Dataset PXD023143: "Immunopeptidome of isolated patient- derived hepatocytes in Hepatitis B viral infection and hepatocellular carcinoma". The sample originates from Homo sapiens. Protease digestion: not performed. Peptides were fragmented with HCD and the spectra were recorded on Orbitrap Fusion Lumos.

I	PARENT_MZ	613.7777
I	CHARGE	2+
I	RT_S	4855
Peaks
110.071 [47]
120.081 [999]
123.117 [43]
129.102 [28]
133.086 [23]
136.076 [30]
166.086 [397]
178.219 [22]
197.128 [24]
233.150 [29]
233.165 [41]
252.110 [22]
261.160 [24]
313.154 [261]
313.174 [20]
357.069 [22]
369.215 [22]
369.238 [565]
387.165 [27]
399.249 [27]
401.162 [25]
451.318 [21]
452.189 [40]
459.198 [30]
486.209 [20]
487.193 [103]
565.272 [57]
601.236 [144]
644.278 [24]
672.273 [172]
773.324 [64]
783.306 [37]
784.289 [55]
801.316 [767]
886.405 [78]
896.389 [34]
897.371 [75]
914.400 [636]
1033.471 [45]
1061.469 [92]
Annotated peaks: 166.086 = y1 +F | 313.154 = y2 +F | 487.193 = b4 | 601.236 = b5 +N | 672.273 = b6 +A | 801.316 = b7 +E | 401.162 = b7^2 | 914.400 = b8 +L | 1061.469 = b9 +F | 783.306 = b7-H2O | 784.289 = b7-NH3 | 896.389 = b8-H2O | 897.371 = b8-NH3 | 459.198 = a4 | 644.278 = a6 | 773.324 = a7 | 886.405 = a8 | 1033.471 = a9 | 233.165 = internal LF-CO | 252.110 = internal HN | 261.160 = internal LF | 452.189 = internal HNAE | 486.209 = internal AYHN | 110.071 = H immonium | 120.081 = F immonium | 136.076 = Y immonium
Possible identities: {"DAYHNAELFF": "99%"}
Modified residues: none | Chemical formula: C58H75N13O17 | Calculated monoisotopic mass: 1225.5404 Da | Precursor mass error: +0.4 ppm | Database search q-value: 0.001 | Observed mass: 1225.541 Da | Stretches of unproven order: D1-H4